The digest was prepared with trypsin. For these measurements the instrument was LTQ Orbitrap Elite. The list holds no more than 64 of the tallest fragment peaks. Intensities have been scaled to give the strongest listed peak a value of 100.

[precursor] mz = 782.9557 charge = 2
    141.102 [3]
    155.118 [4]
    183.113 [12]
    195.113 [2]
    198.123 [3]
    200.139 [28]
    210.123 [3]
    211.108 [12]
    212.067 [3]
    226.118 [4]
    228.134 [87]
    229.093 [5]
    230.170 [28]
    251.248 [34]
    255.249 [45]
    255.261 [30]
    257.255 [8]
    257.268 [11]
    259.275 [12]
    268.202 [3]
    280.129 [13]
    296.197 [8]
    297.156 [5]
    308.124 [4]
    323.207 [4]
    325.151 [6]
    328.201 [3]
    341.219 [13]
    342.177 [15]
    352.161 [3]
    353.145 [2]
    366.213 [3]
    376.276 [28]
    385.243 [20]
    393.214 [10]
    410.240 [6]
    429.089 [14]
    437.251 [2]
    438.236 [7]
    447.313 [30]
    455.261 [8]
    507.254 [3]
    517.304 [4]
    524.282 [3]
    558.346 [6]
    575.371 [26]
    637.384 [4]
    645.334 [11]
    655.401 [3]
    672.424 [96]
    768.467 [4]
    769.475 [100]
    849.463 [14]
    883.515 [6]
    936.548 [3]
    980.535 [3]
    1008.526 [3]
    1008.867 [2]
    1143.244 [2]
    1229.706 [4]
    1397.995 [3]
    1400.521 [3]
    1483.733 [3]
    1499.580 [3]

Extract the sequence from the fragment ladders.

With a charge of 2+, the precursor at m/z 782.9557 amounts to 1563.897 Da as a neutral molecule.

y series, C-terminal residue first, counted from water plus a proton (19.018):
y1 376.276: +357.258 = K(+229.16)
y2 447.313: +71.037 = A
y3 575.371: +128.058 = Q
y4 672.424: +97.053 = P
y5 769.475: +97.051 = P
y6 883.515: +114.040 = N
Beyond the last y ion, up to the whole peptide (MH+): 681.39 = residues left unassigned

Start at 1.007 (a proton) and follow the b series from the N-terminus:
b2 228.134: +227.127 = possibly A + R, or L/I + N, or Q + V (order not shown)
b3 341.219: +113.085 = L/I
b4 455.261: +114.042 = N

Given the precursor mass, the b ion at 455.261 and the y ion at 883.515 break bonds that are 227.14 apart: possibly A + R, or L/I + N, or Q + V (order not shown)

These singly charged ions give only part of the sequence: [227.127 Da]LN[227.14 Da]NPPQAK[+229.1629]. Read L as L or I.

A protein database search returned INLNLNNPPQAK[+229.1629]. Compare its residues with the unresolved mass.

227.127: IN, 227.127 by calculation
227.14: LN, 227.127 by calculation
Whole peptide: calculated 1563.894 Da, measured 1563.897.

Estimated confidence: near certain, 99%
Fragment annotation: 195.113 is internal-PP; 198.123 is internal-PQ-CO; 200.139 is a(2); 210.123 is b(2)-H2O; 211.108 is b(2)-NH3; 226.118 is internal-PQ; 228.134 is b(2); 229.093 is internal-NN; 230.170 is tag ion; 297.156 is internal-PQA; 323.207 is b(3)-H2O; 341.219 is b(3); 342.177 is internal-NLN; 376.276 is y(1); 437.251 is b(4)-H2O; 438.236 is b(4)-NH3; 447.313 is y(2); 455.261 is b(4); 558.346 is y(3)-NH3; 575.371 is y(3); 655.401 is y(4)-NH3; 672.424 is y(4); 769.475 is y(5); 883.515 is y(6); 980.535 is y(7)-NH3